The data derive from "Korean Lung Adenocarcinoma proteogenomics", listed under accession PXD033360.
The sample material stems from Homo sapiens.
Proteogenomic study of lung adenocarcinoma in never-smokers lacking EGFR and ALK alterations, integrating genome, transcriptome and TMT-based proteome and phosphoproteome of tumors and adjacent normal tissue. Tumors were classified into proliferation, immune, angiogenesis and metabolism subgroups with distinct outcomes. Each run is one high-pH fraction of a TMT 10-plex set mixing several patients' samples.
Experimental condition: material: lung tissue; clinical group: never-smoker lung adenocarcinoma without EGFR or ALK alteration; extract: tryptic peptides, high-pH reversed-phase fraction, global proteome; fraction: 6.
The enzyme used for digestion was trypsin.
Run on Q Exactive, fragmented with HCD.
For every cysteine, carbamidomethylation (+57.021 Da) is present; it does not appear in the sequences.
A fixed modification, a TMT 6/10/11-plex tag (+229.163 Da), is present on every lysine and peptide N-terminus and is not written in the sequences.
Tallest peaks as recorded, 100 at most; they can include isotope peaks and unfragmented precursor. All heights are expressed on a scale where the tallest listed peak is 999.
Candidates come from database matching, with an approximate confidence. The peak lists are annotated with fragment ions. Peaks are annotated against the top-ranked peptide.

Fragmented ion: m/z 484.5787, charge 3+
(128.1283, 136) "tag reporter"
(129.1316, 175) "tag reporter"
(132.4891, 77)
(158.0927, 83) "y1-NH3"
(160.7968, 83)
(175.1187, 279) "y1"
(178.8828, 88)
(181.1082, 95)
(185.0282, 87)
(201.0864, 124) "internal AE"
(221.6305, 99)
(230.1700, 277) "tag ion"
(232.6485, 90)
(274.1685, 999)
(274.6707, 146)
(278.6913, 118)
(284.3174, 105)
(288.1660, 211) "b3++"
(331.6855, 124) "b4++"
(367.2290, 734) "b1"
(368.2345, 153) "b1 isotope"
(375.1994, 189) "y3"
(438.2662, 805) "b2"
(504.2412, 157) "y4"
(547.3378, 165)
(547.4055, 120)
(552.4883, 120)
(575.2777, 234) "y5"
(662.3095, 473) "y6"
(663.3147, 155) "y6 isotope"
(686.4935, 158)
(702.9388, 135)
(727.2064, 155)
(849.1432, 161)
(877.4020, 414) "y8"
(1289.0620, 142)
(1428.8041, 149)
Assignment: HAHSQSAEAER 99%
Mods: only the fixed ones
Theoretical neutral mass: 1450.7116 Da
Precursor mass error: +1.8 ppm
Explained intensity: 59%
Bond coverage: 9 of 10
Protein match: Laminin subunit beta-2 (LAMB2, P55268)
Location: 1335-1345
Species: Homo sapiens
Order not fixed by the main ion series: A9-E10